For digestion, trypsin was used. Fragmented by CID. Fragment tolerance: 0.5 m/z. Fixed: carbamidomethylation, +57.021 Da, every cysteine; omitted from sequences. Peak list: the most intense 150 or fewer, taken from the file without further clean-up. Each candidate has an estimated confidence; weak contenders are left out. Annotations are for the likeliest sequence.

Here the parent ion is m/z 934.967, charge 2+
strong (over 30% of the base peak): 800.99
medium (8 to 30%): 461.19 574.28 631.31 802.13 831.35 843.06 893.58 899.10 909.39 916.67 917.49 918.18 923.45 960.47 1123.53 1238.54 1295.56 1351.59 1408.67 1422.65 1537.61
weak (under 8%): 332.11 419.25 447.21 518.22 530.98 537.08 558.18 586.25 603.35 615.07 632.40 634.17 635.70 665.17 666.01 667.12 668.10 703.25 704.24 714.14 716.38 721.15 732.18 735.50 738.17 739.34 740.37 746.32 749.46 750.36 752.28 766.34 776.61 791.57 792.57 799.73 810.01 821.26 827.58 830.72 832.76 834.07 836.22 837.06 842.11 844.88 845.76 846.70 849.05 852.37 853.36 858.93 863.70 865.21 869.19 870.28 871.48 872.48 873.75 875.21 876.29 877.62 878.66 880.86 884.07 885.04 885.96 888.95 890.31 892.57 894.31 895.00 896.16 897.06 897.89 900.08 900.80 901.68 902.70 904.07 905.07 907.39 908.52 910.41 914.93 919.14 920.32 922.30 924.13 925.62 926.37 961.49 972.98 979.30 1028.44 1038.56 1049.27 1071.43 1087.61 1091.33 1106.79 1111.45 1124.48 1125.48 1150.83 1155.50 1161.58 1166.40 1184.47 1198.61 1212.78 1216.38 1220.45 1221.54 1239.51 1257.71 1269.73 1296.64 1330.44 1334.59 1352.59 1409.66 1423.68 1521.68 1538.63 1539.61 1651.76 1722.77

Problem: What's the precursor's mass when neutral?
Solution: In daltons, 1867.919, from (m/z − 1.00728) × 2.

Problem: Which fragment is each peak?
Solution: 332.11 (y3), 461.19 (y4), 574.28 (y5), 703.25 (y6), 831.35 (y7), 960.47 (y8), 1123.53 (y9), 1238.54 (y10), 1351.59 (y11), 1422.65 (y12), 1521.68 (y13), 843.06 (y14++), 447.21 (b4), 518.22 (b5), 631.31 (b6), 746.32 (b7), 909.39 (b8), 1038.56 (b9), 1295.56 (b11), 1408.67 (b12), 1537.61 (b13), 1651.76 (b14), 1722.77 (b15), 1334.59 (y11-NH3), 419.25 (a4), 603.35 (a6), 632.40 (b6 isotope), 704.24 (y6 isotope), 910.41 (b8 isotope), 961.49 (y8 isotope), 1124.48 (y9 isotope), 1239.51 (y10 isotope), 1296.64 (b11 isotope), 1352.59 (y11 isotope), 1409.66 (b12 isotope), 1423.68 (y12 isotope), 1538.63 (b13 isotope)

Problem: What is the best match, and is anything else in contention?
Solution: LAYVALDYEQELENAK [0.99]

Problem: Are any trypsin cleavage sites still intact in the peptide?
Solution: No.

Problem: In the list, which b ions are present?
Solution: b4, b5, b6, b7, b8, b9, b11, b12, b13, b14 and b15.

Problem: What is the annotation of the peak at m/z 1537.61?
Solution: It is b13 at m/z 1537.61: the first 13 residues (LAYVALDYEQELE), charge 1+.

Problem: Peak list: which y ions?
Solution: y3, y4, y5, y6, y7, y8, y9, y10, y11, y12, y13 and y14.